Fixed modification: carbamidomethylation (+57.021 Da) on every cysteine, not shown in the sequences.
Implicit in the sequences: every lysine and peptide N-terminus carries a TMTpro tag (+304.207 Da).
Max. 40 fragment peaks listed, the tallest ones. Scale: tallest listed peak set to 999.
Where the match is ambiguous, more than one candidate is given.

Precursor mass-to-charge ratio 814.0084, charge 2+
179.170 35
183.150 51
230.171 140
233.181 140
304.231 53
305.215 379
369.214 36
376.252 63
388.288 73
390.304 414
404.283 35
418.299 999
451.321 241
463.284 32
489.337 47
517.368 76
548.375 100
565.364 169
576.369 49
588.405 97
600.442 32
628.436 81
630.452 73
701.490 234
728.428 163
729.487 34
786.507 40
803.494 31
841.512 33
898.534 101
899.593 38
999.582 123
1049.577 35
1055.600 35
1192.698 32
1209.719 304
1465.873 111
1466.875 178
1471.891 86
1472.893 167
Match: LPITGLYNK
Conf.: near certain
Formula: C64[13C]14H129N13[15N]4O19; Mass error: +1.3 ppm; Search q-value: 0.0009; Protein match: Zinc finger protein 526 (ZNF526, Q8TF50); Position in protein: 562-570; Organism: Homo sapiens; Stretches of unproven order: P2-I3
Ion assignments:
ion	m/z
b1	418.299
a1	390.304
tag ion	305.215
y8	1209.719
y1	451.321
a4	701.490
y2	565.364
y3	728.428
y6	999.582
y5	898.534
b3	628.436
b5	786.507
b6	899.593
internal PITG	369.214
b4	729.487
y4	841.512
a3	600.442
y8-17	1192.698

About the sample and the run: Species of origin: Homo sapiens. Sample details: material: cells; health: childhood B cell precursor acute lymphoblastic leukemia; extract: soluble protein after heat treatment; fraction: 56. Digestion: trypsin. Data were collected with HCD fragmentation on Q Exactive HF.